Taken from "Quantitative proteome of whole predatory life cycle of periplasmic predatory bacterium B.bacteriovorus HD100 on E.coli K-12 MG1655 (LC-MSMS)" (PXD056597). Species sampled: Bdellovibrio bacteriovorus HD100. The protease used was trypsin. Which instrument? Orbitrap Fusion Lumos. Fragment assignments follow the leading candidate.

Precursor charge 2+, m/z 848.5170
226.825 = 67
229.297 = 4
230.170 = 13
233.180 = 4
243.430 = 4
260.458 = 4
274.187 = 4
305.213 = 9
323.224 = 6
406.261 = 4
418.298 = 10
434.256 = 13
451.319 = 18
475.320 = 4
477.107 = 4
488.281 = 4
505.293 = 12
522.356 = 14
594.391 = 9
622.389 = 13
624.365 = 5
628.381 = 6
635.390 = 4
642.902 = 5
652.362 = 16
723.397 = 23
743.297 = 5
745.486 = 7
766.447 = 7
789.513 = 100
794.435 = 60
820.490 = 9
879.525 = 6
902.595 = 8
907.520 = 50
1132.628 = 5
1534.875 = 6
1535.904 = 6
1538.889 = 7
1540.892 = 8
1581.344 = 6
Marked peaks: 451.319: y(1), 522.356: y(2), 789.513: y(5), 902.595: y(6), 434.256: b(1), 505.293: b(2), 652.362: b(3), 723.397: b(4), 794.435: b(5), 907.520: b(6), 406.261: a(1), 624.365: a(3), 879.525: a(6), 305.213: cleaved tag
Putative peptide: (tmtpro)-EAFAAIPGLAK(tmtpro), probability 0.99
Chemical formula: C67[13C]14H132N14[15N]4O20; Error: -1.3 ppm; Share of listed intensity explained: 60%; Cleavages seen: 8 of 10; Source protein: Transketolase-like pyrimidine-binding domain-containing protein (Bd3475, Q6MHR5); Residues: 192-202; Protein's organism: Bdellovibrio bacteriovorus; Measured neutral mass: 1695.019 Da; Order not fixed by the main ion series: P7-L9